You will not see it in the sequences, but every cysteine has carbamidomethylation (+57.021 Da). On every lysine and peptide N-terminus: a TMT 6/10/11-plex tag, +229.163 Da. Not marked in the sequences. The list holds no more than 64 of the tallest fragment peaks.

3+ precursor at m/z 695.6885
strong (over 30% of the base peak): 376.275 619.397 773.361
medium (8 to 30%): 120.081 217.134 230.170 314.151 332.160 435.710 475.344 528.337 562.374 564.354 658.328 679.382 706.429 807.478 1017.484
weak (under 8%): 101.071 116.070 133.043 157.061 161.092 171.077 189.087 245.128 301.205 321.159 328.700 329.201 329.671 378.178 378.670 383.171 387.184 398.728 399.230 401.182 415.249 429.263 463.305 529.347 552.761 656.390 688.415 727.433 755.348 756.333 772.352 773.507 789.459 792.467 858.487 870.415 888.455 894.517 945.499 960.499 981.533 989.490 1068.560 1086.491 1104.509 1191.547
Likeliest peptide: ANNEDPFSSSTSGSVK - almost certain, 99%
Modifications: only the fixed ones
Molecular formula: C82[13C]8H143N21[15N]2O33
Precursor error: +0.4 ppm
Cleavages seen: 14 of 15
Observed mass: 2084.044 Da
Stretches of unproven order: N3-E4
Marked peaks: 376.275 -> y1+, 475.344 -> y2+, 562.374 -> y3+, 619.397 -> y4+, 706.429 -> y5+, 807.478 -> y6+, 894.517 -> y7+, 981.533 -> y8+, 301.205 -> b1+, 415.249 -> b2+, 658.328 -> b4+, 773.361 -> b5+, 870.415 -> b6+, 1017.484 -> b7+, 1104.509 -> b8+, 1191.547 -> b9+, 688.415 -> y5-H2O+, 789.459 -> y6-H2O+, 755.348 -> b5-H2O+, 756.333 -> b5-NH3+, 989.490 -> a7+, 161.092 -> int. ST-CO, 171.077 -> int. ST-H2O, 189.087 -> int. ST, 217.134 -> int. PF-CO, 245.128 -> int. PF, 314.151 -> int. PFS-H2O, 332.160 -> int. PFS, 120.081 -> imm F, 230.170 -> tag ion

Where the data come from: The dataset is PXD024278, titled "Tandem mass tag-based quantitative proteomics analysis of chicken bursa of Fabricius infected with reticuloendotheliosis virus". Organism: Gallus gallus. Sample conditions: strain: specific-pathogen-free chicken; material: bursa of Fabricius; fraction: 8. The proteins underwent trypsin digestion. Run on Q Exactive Plus, fragmented with HCD.